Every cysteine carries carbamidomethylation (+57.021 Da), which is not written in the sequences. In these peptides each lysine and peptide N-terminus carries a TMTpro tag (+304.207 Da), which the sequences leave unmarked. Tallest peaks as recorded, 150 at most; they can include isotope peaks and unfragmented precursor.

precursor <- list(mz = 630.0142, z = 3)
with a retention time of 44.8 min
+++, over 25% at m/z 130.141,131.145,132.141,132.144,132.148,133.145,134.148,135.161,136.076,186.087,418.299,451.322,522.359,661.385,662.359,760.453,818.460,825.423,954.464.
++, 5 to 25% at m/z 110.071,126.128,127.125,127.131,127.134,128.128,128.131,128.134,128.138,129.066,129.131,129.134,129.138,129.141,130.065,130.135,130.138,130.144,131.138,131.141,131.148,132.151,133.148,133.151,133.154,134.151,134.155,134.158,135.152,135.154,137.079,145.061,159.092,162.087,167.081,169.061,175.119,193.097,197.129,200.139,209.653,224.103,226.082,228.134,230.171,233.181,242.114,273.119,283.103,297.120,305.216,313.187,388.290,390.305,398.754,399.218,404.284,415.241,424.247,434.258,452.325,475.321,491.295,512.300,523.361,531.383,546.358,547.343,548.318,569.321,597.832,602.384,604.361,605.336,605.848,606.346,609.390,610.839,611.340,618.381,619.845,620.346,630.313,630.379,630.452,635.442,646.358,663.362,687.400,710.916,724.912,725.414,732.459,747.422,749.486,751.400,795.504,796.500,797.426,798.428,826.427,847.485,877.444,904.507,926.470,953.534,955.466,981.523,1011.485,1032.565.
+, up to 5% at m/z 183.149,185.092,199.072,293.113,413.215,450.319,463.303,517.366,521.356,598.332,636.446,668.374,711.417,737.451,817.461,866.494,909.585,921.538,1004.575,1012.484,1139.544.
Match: WGGGYEGQNLAK (confidence 99%)
PTMs: only the fixed ones; Chemical formula: C73[13C]14H132N18[15N]4O24; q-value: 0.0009; Protein: Diacylglycerol kinase alpha (DGKA, P23743); Protein positions: 473-484; Taxon: Homo sapiens; Stretches of unproven order: none
Identified fragments: reporter ion at 126.13; reporter ion at 127.13; reporter ion at 127.13; reporter ion at 127.13; reporter ion at 128.13; reporter ion at 128.13; reporter ion at 128.13; reporter ion at 128.14; reporter ion at 129.13; reporter ion at 129.13; reporter ion at 129.14; reporter ion at 129.14; reporter ion at 130.14; reporter ion at 130.14; reporter ion at 130.14; reporter ion at 130.14; reporter ion at 131.14; reporter ion at 131.14; reporter ion at 131.15; reporter ion at 131.15; reporter ion at 132.14; reporter ion at 132.14; reporter ion at 132.15; reporter ion at 132.15; reporter ion at 133.15; reporter ion at 133.15; reporter ion at 133.15; reporter ion at 133.15; reporter ion at 134.15; reporter ion at 134.15; reporter ion at 134.16; reporter ion at 134.16; reporter ion at 135.15; reporter ion at 135.15; reporter ion at 135.16; imm Y at 136.08; imm Y iso1 at 137.08; imm W at 159.09; intact tag at 305.22; internal GQNL at 413.22; y1 at 451.32; y1 iso1 at 452.33; a1 at 463.30; b1 at 491.30; y2 at 522.36; y2 iso1 at 523.36; b2 at 548.32; b3 at 605.34; y3 at 635.44; y3 iso1 at 636.45; b4 at 662.36; b4 iso1 at 663.36; y4-NH3 at 732.46; y4 at 749.49; a5 at 797.43; a5 iso1 at 798.43; b5 at 825.42; b5 iso1 at 826.43; a6 at 926.47; b6 at 954.46; b6 iso1 at 955.47; b7 at 1011.49; b7 iso1 at 1012.48; b8 at 1139.54

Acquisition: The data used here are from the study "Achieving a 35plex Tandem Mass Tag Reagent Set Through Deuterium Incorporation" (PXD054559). The sample derives from Homo sapiens. The proteins were cleaved with trypsin. Fragmentation method: HCD.